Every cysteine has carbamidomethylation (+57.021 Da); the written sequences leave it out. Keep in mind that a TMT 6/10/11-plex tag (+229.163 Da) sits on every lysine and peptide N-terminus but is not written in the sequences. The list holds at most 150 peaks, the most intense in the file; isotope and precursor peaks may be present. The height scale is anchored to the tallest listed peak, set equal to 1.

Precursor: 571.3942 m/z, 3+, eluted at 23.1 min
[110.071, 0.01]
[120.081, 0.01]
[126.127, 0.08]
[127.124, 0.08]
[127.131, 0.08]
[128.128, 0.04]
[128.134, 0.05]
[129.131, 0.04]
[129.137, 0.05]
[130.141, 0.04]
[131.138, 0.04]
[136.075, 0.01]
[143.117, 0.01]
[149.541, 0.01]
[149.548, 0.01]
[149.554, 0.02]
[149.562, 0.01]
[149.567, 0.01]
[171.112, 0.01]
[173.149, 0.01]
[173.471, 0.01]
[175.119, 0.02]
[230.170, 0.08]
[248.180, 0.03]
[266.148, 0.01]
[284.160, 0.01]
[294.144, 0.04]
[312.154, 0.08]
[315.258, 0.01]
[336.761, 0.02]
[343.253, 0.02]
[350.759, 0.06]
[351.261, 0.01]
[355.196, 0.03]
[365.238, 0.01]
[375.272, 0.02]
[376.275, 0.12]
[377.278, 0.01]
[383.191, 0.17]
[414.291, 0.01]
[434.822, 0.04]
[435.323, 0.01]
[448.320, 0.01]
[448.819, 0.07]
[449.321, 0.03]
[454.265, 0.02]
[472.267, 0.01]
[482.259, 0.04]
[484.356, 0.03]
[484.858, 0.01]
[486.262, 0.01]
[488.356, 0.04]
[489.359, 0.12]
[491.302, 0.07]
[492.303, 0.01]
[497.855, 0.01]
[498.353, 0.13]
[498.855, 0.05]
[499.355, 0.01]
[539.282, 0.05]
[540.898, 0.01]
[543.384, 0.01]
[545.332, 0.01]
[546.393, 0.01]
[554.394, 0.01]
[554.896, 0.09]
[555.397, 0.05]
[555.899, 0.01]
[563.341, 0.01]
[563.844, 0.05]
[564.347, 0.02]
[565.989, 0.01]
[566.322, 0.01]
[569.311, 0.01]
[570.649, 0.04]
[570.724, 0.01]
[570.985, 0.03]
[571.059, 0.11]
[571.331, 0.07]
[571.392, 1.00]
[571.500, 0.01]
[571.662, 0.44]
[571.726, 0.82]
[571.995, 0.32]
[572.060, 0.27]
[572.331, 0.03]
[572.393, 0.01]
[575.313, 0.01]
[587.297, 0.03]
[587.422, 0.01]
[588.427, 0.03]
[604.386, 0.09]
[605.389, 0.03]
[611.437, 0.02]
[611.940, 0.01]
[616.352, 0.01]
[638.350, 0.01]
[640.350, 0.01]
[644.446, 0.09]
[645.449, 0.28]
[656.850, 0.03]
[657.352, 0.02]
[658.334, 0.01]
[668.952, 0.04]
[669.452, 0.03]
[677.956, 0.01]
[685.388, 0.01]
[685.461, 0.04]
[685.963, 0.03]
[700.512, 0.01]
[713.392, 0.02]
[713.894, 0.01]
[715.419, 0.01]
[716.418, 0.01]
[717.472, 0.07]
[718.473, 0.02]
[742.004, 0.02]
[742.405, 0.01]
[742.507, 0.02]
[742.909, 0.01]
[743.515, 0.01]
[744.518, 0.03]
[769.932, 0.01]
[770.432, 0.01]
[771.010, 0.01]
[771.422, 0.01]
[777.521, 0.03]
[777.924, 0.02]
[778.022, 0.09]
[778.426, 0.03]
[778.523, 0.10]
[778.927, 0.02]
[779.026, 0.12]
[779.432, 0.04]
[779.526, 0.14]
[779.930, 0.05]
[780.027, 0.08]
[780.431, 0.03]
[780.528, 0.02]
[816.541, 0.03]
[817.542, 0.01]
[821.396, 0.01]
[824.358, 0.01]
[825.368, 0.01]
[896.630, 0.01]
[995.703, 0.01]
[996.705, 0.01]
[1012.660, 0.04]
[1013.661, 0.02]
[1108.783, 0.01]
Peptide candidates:
* IKPVVIIN(deam)K | 0.99
Elemental formula: C73[13C]12H149N14[15N]3O18 | Calculated mass: 1711.1580 Da | Precursor mass error: +1.6 ppm | Explained intensity: 52% | Bond coverage: 7 of 8 | From protein: Elongation factor 2 (CTHT_0033570, G0S5T7) | Location: 153-161 | Species: Chaetomium thermophilum | Measured neutral mass: 1711.161 Da | Residues the ladder does not order: P3-V4
Labelled peaks: tag reporter at 126.127, tag reporter at 127.124, tag reporter at 127.131, tag reporter at 128.128, tag reporter at 128.134, tag reporter at 129.131, tag reporter at 129.137, tag reporter at 130.141, tag reporter at 131.138, intact tag at 230.170, a1 at 315.258, b1 at 343.253, b2²⁺ at 350.759, b2²⁺+i at 351.261, y1 at 376.275, y1+i at 377.278, b4²⁺ at 448.819, b4²⁺+i at 449.321, y2 at 491.302, y2+i at 492.303, b5²⁺ at 498.353, b5²⁺+i at 498.855, b5²⁺+2i at 499.355, b6²⁺ at 554.896, b6²⁺+i at 555.397, b6²⁺+2i at 555.899, parent³⁺ at 571.392, parent³⁺+i at 571.726, parent³⁺+2i at 572.060, parent³⁺+3i at 572.393, y3 at 604.386, y3+i at 605.389, b7²⁺ at 611.437, b7²⁺+i at 611.940, b8²⁺ at 668.952, b8²⁺+i at 669.452, y8²⁺ at 685.461, y8²⁺+i at 685.963, b2 at 700.512, y4 at 717.472, y4+i at 718.473, y5 at 816.541, y5+i at 817.542, b4 at 896.630, b5 at 995.703, b5+i at 996.705, y7 at 1012.660, y7+i at 1013.661, b6 at 1108.783

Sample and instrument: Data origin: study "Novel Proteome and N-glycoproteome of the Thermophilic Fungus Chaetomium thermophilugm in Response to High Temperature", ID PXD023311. Organism: Thermochaetoides thermophila. Experimental condition: strain: CGMCC 3.17990; material: mycelium; medium: CCM medium; time: 3 days growth; temperature: 30, 50 and 55 °C mixed in one TMT set; fraction: 7. The proteins had been digested by trypsin. Mass spectrometer: Q Exactive Plus. Fragmentation method: HCD.